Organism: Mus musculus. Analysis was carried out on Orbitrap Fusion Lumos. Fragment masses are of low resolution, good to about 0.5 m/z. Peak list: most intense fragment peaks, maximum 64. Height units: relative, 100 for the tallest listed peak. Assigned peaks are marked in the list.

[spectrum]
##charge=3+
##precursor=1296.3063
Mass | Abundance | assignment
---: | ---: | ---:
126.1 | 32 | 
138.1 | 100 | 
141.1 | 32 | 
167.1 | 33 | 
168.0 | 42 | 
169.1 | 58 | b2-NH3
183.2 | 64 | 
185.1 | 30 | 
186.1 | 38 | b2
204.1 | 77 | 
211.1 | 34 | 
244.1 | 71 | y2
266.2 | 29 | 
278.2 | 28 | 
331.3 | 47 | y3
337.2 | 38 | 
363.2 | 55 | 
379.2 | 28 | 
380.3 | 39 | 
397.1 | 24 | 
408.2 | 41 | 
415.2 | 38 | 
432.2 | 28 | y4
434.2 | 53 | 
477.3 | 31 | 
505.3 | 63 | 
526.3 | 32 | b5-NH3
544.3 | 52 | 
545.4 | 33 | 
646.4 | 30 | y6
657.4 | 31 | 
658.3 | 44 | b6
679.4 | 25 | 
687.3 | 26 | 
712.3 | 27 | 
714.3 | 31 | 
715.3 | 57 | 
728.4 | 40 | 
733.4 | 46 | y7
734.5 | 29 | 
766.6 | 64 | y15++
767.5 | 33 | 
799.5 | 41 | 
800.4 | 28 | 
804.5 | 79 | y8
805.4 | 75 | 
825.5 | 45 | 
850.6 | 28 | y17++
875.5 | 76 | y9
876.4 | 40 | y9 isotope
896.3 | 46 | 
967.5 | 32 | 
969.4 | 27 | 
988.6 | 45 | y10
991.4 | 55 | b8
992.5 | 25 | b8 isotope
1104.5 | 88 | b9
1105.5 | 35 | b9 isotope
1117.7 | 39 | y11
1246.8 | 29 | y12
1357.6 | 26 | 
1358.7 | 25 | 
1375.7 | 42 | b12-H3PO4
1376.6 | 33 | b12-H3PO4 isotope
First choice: KGEDLDFWLSTT(+79.97)PPPAAAPIPAPSTEELAASTITSPK
Assignment confidence: possible
Close rivals: KGEDLDFWLS(+79.97)TTPPPAAAPIPAPSTEELAASTITSPK, unlikely; KGEDLDFWLST(+79.97)TPPPAAAPIPAPSTEELAASTITSPK, unlikely
These differ only in where the modification sits.
Neutral mass: 3885.897 Da